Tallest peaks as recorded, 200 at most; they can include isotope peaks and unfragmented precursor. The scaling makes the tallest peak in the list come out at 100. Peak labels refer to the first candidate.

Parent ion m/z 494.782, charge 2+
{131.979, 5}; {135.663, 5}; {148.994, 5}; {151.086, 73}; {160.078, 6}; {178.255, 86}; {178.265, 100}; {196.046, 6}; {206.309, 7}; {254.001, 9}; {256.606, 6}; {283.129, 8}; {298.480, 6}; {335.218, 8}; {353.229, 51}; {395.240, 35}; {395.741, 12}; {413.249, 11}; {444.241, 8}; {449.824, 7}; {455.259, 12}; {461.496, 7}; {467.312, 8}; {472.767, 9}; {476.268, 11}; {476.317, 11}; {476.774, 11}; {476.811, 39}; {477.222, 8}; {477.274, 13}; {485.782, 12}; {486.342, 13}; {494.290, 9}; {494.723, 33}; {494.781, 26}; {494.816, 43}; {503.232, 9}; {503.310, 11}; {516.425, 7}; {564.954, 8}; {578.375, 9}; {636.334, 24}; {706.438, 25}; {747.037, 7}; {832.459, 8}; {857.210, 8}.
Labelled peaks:
283.129	y2
335.218	b3-H2O
353.229	b3
395.240	b8-H2O^2
395.741	b8-H2O^2 iso1
455.259	int PKGAT
485.782	precursor-H2O^2
494.781	precursor^2
578.375	b5
636.334	y6
706.438	b7
832.459	y8
Top hit: RPVPKGATY
Match confidence: high, 99%
Modified residues: none
Formula: C45H73N13O12
Share of listed intensity explained: 28%
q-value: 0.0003
Protein's organism: Homo sapiens

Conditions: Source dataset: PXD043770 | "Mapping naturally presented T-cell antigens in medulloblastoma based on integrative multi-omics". Species sampled: Homo sapiens. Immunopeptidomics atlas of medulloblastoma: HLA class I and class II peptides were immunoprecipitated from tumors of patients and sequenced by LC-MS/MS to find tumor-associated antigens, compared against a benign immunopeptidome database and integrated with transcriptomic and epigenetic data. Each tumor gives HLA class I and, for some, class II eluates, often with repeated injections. Conditions of this sample: material: brain tumor tissue; clinical group: medulloblastoma; extract: HLA class I immunoprecipitation (W6/32). The peptides were analyzed without enzymatic digestion. Mass spectrometer Orbitrap Fusion Lumos, fragmentation CID.